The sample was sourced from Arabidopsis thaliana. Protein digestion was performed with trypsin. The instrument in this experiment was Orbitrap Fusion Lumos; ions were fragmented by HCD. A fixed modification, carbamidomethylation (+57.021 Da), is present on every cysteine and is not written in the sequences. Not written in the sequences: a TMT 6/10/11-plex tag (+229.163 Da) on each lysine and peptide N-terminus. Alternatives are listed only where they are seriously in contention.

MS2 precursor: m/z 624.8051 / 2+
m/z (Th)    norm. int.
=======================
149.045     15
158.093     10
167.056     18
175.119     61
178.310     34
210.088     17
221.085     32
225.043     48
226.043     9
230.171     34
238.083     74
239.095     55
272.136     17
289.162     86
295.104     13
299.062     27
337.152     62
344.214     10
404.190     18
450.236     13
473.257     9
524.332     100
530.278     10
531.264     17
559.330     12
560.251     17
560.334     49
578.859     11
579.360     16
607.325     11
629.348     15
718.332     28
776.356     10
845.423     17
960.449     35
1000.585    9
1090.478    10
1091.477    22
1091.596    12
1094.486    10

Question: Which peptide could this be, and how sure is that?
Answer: NEGVTDDNR
Probability correct: 99%
Competing matches: n/a

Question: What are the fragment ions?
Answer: y1 (175.119); y2 (289.162); y3 (404.190); y7 (776.356); b1 (344.214); b2 (473.257); b3 (530.278); b4 (629.348); b6 (845.423); b7 (960.449); y1-NH3 (158.093); y2-NH3 (272.136); whole tag (230.171)

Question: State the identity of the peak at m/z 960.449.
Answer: At m/z 960.449: b7, corresponding to the first 7 residues (NEGVTDD), charge 1+.

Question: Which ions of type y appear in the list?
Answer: y1, y2, y3 and y7.